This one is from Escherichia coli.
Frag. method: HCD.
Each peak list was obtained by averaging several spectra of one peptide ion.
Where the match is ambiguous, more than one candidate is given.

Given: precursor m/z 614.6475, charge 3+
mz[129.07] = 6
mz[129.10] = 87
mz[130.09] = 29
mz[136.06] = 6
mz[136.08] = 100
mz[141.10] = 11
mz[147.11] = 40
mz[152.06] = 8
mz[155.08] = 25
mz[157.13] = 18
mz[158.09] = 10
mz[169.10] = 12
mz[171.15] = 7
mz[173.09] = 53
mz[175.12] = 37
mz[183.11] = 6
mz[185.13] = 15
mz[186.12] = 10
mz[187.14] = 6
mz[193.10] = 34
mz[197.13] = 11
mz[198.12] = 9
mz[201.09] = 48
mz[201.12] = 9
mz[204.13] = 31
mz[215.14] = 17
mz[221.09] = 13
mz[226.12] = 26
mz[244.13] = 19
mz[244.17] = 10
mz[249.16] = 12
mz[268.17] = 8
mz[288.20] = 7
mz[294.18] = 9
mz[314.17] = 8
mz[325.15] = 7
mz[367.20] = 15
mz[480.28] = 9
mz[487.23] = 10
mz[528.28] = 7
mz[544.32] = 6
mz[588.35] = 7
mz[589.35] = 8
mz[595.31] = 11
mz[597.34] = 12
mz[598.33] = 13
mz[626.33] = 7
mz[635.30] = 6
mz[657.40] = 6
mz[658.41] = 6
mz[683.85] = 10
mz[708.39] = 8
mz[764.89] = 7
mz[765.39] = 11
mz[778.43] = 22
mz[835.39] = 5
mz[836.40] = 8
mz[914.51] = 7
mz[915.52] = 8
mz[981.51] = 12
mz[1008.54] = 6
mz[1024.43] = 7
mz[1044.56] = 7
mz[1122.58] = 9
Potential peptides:
1) AEIYN[+0.9840]KN[+0.9840]GNKLDLYGK 45%
2) AEIYNKN[+0.9840]GN[+0.9840]KLDLYGK 40%
3) AEIYN[+0.9840]KNGN[+0.9840]KLDLYGK 15%
Interpreted peaks for the first candidate:
136.08	imm Y
129.10	y(1)-H2O
173.09	a(2)
201.09	b(2)
147.11	y(1)
204.13	y(2)
130.09	y(1)-NH3
367.20	y(3)
595.31	y(5)
765.39	y(13) 2+ isotope
186.12	y(2)-H2O
1122.58	y(10)
480.28	y(4)
314.17	b(3)
708.39	y(6)
764.89	y(13) 2+
835.39	b(7)